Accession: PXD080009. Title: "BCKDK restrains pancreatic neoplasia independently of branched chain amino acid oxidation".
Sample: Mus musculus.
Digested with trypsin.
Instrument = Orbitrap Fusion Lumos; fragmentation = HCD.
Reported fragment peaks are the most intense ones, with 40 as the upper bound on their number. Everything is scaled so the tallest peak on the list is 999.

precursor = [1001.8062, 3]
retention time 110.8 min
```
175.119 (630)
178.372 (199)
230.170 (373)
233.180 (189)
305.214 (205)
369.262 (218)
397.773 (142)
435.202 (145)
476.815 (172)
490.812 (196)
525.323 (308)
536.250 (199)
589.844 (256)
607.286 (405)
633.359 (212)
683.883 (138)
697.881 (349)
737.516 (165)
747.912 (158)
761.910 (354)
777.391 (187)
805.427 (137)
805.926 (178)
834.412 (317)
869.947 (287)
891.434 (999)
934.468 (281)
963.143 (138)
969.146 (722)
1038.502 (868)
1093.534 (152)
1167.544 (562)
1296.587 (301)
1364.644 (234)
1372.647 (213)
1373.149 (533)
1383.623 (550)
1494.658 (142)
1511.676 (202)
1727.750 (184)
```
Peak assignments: y9 891.434 | y10 1038.502 | precursor-98(3+) 969.146 | y1 175.119 | y11 1167.544 | y13 1383.623 | y5 607.286 | b8-98(2+) 761.910 | b7-98(2+) 697.881 | y8 834.412 | b4-98(2+) 525.323 | y12 1296.587 | b10-98(2+) 869.947 | b11-98(2+) 934.468 | b5-98(2+) 589.844 | b1(2+) 369.262 | b6-98(2+) 633.359 | whole tag 305.214 | y14 1511.676 | y4 536.250 | b3(2+) 490.812 | y7 777.391 | y16 1727.750 | b9-98(2+) M+1 805.926 | b1 737.516 | b15-98(2+) 1093.534 | y3 435.202 | b2(2+) 397.773 | y14-17 1494.658 | b9-98(2+) 805.427
Putative peptide: (+304.21)-K(+304.21)GWS(+79.97)ESEQSEEFGGGIATMER
How sure: high, 99%
Share of listed intensity explained: 81%
Bonds covered: 16 of 20
Stretches of unproven order: S4-E5, S6-E7, G15-I16, M19-E20